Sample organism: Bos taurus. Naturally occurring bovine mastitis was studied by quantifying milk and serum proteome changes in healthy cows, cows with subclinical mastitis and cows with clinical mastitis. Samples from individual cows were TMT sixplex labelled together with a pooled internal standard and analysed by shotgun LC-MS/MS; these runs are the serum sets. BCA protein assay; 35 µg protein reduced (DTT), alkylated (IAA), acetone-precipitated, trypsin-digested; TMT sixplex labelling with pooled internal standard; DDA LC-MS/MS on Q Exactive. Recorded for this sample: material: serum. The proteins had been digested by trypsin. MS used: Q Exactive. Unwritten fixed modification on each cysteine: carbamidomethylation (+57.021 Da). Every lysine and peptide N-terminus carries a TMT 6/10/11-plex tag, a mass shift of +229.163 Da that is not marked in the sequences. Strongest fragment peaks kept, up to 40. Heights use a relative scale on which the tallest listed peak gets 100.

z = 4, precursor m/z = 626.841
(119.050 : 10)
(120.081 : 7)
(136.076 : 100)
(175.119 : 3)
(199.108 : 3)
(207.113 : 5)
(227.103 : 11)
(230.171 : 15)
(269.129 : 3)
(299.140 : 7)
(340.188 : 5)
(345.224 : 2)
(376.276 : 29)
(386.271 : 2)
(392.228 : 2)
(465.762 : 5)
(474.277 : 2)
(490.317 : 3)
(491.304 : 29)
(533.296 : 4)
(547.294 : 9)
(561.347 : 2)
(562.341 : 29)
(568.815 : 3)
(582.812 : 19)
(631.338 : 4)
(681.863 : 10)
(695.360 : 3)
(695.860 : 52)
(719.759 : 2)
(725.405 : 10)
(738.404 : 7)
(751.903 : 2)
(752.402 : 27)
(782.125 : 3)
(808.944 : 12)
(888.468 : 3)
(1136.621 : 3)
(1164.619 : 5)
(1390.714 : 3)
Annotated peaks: [(120.08, "imm(F)"), (136.08, "imm(Y)"), (199.11, "internal PE-CO"), (227.10, "internal PE"), (230.17, "tag ion"), (340.19, "internal PEL"), (376.28, "y1"), (386.27, "b1"), (392.23, "b4 2+"), (465.76, "b5 2+"), (474.28, "y2-NH3"), (491.30, "y2"), (547.29, "b6 2+"), (562.34, "y3"), (582.81, "b7 2+"), (631.34, "b8 2+"), (695.86, "b9 2+"), (725.41, "y4"), (752.40, "b10 2+"), (808.94, "b11 2+"), (888.47, "y5"), (1136.62, "a7"), (1164.62, "b7"), (1390.71, "b9")]
Peptide candidates:
1. RHPYFYAPELLYYAN(deam)K (confident)
Modifications: deamidation on N15 | Elemental formula: C116[13C]8H176N24[15N]2O29 | Calculated monoisotopic mass: 2503.3306 Da | Matched intensity: 84% | From protein: Albumin (ALB, P02769) | Protein's organism: Bos taurus | Precursor neutral mass: 2503.335 Da | Residues the ladder does not order: H2-Y4